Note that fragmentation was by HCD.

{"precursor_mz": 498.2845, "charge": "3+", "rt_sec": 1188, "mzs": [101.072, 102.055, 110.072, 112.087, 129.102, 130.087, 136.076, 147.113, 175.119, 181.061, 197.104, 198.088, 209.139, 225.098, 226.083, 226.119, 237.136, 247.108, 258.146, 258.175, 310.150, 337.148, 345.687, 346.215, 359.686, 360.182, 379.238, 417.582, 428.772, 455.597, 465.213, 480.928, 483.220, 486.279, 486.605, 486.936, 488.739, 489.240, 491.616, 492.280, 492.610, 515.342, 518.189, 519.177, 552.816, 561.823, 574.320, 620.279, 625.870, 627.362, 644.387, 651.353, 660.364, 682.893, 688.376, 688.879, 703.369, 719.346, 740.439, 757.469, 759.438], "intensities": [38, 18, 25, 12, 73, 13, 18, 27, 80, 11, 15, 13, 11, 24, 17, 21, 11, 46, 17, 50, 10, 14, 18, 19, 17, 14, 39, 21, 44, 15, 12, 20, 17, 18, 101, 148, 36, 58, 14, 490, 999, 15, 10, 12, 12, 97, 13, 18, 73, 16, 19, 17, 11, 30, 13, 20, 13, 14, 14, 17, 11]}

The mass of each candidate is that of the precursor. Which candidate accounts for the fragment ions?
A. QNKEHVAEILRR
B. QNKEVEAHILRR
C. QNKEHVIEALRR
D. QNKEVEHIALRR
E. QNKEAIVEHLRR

Answer: C

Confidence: 99%
Peaks accounted for:
y1 +R	175.119
y4 +ALR	515.342
y4 2+	258.175
y5 +E	644.387
y6 +I	757.469
y6 2+	379.238
y7 2+ +V	428.772
y9 2+ +EH	561.823
y10 2+ +K	625.870
y10 3+	417.582
y11 2+ +N	682.893
y11 3+	455.597
y5-NH3	627.362
y6-NH3	740.439
y9-H2O 2+	552.816
b2-H2O	225.098
b2-NH3	226.083
b4-NH3	483.220
b5-NH3	620.279
b5-H2O 2+	310.150
b6-NH3	719.346
b6-H2O 2+	359.686
b6-NH3 2+	360.182
b11-NH3 2+	651.353
a1	101.072
precursor-H2O 3+	492.280
precursor-NH3 3+	492.610
internal-HV-CO	209.139
internal-HV	237.136
internal-KE	258.146
immonium E	102.055
immonium H	110.072
immonium R-NH3	112.087